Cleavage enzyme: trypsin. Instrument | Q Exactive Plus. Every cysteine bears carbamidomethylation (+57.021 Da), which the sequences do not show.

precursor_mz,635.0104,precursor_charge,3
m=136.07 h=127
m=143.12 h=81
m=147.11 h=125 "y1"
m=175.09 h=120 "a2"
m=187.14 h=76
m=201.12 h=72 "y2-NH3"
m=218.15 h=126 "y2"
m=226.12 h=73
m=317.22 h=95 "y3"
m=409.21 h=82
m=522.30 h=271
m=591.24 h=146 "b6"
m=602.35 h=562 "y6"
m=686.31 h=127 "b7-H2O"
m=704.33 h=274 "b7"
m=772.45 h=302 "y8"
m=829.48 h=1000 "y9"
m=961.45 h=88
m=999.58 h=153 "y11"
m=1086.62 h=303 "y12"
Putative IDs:
1. MASSDVLISGLGGLGVEVAK (99%)
Formula: C82H143N21O28S
Calculated mass: 1902.0132 Da
Explained intensity: 81%
Backbone bonds with an ion: 10 of 19
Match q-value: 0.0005
Measured neutral mass: 1902.009 Da
Residues the ladder does not order: M1-V6, G10-L11, G13-L14, G15-E17